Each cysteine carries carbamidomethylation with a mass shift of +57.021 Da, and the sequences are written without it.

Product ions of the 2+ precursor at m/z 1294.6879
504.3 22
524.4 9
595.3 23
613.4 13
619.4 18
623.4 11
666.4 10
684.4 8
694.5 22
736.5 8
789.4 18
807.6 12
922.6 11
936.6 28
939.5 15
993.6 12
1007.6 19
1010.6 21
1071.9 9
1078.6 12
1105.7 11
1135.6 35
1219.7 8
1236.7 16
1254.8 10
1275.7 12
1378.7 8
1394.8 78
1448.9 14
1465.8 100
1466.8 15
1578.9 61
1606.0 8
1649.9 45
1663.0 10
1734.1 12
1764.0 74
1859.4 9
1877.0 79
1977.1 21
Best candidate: AAALGAGTVLNALATGTGAAFGIDVETR
Confidence: 0.99
Other contenders: n/a
PTMs: none | Elemental formula: C112H186N32O38 | Monoisotopic mass: 2587.3606 Da | Intensity explained: 85% | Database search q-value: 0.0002 | Order not fixed by the main ion series: A1-T8, T15-G16, G22-I23, V25-R28
Interpreted peaks: {"y4": 504.3, "y5": 619.4, "y7": 789.4, "y8": 936.6, "y9": 1007.6, "y10": 1078.6, "y11": 1135.6, "y12": 1236.7, "y14": 1394.8, "y15": 1465.8, "y16": 1578.9, "y17": 1649.9, "y18": 1764.0, "y19": 1877.0, "b8": 613.4, "b11": 939.5, "b12": 1010.6, "y12-NH3": 1219.7, "y13-H2O": 1275.7, "b8-H2O": 595.3, "b9-H2O": 694.5, "b10-H2O": 807.6, "b11-NH3": 922.6, "b12-NH3": 993.6, "b13-H2O": 1105.7, "a9": 684.4, "y15 M+1": 1466.8}

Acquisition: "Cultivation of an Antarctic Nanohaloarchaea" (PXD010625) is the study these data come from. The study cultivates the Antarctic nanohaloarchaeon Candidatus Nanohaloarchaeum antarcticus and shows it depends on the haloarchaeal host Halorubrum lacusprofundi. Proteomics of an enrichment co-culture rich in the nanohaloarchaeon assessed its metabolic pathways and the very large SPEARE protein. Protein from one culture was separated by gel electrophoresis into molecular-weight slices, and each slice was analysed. Sample details: run type: fraction series; organism: Candidatus Nanohaloarchaeum antarcticus with Halorubrum lacusprofundi (enrichment co-culture); material: cells (whole cell protein extract); extract: SDS-PAGE gel slice, in-gel trypsin digest; fraction: gel slice below 52 kDa. Protein digestion was performed with trypsin. Instrument: Orbitrap Fusion Lumos. Fragment masses are of low resolution, good to about 0.5 m/z.